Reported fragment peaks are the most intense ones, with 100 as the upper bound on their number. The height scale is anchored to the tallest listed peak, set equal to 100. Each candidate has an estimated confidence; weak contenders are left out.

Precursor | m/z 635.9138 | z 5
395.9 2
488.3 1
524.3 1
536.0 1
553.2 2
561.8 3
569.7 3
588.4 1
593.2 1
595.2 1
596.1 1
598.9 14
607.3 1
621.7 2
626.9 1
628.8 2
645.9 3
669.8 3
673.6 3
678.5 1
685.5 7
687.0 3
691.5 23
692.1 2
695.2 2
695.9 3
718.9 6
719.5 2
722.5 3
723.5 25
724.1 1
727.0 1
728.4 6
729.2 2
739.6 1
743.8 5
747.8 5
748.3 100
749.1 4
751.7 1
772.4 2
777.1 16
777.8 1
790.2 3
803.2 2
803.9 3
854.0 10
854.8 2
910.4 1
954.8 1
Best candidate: ADVQAHGEGQEFSITCLVDEEEMKKLLR, probable
Mods: none | Elemental formula: C135H219N37O47S2 | Explained intensity: 11% | Species: Homo sapiens | Observed mass: 3174.533 Da | Residues the ladder does not order: A1-E11, F12-I14, T15-V18, D19-R28
Labelled peaks: b(11)++ 561.8, y(10)++ 645.9, b(15)-H2O++ 777.1, y(14)++ 854.0

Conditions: Species sampled: Homo sapiens. The study asks which serum proteins travel with IgA1 in circulating immune complexes in IgA nephropathy. Serum IgA1 from patients and healthy controls was purified and separated by size exclusion chromatography into three molecular forms: immune complexes, polymeric IgA1 and monomeric IgA1. Each form was proteolytically digested and its proteome profiled by LC-MS. The proteins underwent trypsin digestion. Data acquired on LTQ Orbitrap Velos. Fragment m/z values are accurate only to about 0.5.